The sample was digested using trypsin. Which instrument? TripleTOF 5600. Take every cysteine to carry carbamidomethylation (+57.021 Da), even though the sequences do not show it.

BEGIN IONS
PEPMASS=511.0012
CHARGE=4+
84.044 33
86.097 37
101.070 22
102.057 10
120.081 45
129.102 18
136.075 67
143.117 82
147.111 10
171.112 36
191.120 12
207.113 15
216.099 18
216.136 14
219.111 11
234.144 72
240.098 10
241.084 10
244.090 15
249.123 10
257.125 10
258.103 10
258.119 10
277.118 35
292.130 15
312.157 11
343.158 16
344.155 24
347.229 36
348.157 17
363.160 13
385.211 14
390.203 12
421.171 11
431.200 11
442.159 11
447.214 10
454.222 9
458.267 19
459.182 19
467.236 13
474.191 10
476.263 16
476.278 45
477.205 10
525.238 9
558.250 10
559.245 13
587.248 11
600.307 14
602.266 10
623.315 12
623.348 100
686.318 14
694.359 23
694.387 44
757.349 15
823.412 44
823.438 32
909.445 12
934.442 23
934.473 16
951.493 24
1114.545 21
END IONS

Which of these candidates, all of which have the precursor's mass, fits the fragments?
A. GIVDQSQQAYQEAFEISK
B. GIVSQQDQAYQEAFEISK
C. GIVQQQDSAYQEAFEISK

Candidate A.

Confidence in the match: confident, 99%
Peak annotations:
ion	m/z
imm. E-H2O	84.044
imm. L/I	86.097
imm. Q	101.070
imm. E	102.057
imm. F	120.081
y1-H2O	129.102
imm. Y	136.075
a2	143.117
y1	147.111
b2	171.112
int QS	216.099
y2-H2O	216.136
y2	234.144
int FE-CO	249.123
int QQ	257.125
int FE	277.118
int YQ	292.130
y3	347.229
int EAF	348.157
b4	385.211
int FEI	390.203
int YQE	421.171
y4-H2O	458.267
int DQSQ	459.182
y8-H2O++	467.236
y4	476.278
b6	600.307
y5	623.348
y6	694.387
y7	823.412
b9-H2O	909.445
y8-NH3	934.442
y8	951.493
y9	1114.545